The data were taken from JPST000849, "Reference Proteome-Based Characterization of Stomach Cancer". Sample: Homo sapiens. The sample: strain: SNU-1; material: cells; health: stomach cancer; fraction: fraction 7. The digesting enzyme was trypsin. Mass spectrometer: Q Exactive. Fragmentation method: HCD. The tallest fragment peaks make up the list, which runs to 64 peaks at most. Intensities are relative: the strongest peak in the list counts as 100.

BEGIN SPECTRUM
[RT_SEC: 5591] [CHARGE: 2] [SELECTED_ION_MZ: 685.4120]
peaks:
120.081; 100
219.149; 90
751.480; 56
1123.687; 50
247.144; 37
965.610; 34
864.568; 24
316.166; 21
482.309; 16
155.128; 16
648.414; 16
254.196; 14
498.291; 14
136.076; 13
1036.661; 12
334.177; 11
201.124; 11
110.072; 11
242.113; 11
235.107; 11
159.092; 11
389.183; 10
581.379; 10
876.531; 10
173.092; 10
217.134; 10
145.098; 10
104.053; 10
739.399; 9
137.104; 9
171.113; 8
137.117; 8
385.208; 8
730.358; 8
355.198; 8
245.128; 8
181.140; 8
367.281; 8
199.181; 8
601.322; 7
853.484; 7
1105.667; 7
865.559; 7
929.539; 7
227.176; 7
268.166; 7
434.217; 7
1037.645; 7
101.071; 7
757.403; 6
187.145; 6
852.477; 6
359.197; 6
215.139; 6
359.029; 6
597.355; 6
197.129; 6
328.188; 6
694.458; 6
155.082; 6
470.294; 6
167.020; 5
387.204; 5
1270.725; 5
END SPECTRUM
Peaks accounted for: y1 (155.13), y2 (254.20), y3 (367.28), y4 (482.31), y5 (581.38), y6 (694.46), y7 (751.48), y8 (864.57), y9 (965.61), y10 (1036.66), y11 (1123.69), b2 (247.14), b3 (334.18), y1-H2O (137.12), y11-H2O (1105.67), b3-H2O (316.17), b4-H2O (387.20), a2 (219.15), int AT-CO (145.10), int AT-H2O (155.08), int LG (171.11), int AT (173.09), int TL-CO (187.15), int TL-H2O (197.13), int TL (215.14), int FS (235.11), int LVD (328.19), int GLVD (385.21), imm F (120.08)
Peptide call: VFSATLGLVDIVK[Label:13C(6)15N(2)]
Probability correct: 0.99
Elemental formula: C58[13C]6H108N12[15N]2O18
Theoretical neutral mass: 1368.8108 Da
Precursor mass error: -1.0 ppm
Cleavages seen: 11 of 12
From protein: Poly [ADP-ribose] polymerase 1 (PARP1, P09874)
Precursor neutral mass: 1368.809 Da
Order not fixed by the main ion series: V1-F2